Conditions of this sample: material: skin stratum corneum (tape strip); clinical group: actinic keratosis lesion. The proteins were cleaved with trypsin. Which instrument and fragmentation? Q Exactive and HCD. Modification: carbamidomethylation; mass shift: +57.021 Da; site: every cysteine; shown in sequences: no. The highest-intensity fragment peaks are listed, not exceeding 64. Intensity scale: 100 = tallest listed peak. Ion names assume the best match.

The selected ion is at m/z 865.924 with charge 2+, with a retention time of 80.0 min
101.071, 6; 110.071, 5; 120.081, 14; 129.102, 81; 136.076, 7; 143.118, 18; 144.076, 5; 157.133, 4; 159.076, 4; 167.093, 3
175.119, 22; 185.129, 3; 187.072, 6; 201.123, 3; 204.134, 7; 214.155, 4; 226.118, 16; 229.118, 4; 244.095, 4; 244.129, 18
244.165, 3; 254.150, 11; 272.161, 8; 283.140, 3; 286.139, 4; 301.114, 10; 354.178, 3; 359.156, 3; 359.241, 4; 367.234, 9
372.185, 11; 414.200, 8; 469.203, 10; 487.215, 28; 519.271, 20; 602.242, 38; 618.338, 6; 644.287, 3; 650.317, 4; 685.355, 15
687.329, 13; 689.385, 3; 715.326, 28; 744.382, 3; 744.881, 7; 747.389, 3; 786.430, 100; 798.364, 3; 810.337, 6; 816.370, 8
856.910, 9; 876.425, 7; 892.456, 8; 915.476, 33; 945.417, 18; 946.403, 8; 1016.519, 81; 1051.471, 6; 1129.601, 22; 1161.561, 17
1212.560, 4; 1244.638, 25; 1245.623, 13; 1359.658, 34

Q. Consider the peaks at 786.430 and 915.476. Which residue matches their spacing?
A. The separation is 129.046, consistent with glutamate (E) at residue mass 129.043.

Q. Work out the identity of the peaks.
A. 175.12: y1 +R | 359.24: y3 +AL | 519.27: y4 +C | 618.34: y5 +V | 689.39: y6 +A | 786.43: y7 +P | 915.48: y8 +E | 1016.52: y9 +T | 1129.60: y10 +I | 1244.64: y11 +D | 1359.66: y12 +D | 744.38: y13^2 +K | 244.10: b3 +AGD | 372.19: b4 +K | 487.22: b5 +D | 602.24: b6 +D | 715.33: b7 +I | 816.37: b8 +T | 945.42: b9 +E | 1212.56: b12 +PAV | 354.18: b4-H2O | 469.20: b5-H2O | 798.36: b8-H2O | 101.07: a2 | 687.33: a7 | 856.91: p-H2O^2 | 157.13: int AL-CO | 185.13: int AL | 201.12: int DI-CO | 229.12: int DI | 244.13: int DK | 359.16: int DKD

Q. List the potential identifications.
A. AGDKDDITEPAVCALR (prob. 0.99)

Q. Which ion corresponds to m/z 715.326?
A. The ion observed at m/z 715.326 is b7. It represents the first 7 residues (AGDKDDI), charge 1+.

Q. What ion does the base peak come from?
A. The peak at m/z 786.430 is the ion y7, which here means the last 7 residues (PAVCALR), charge 1+.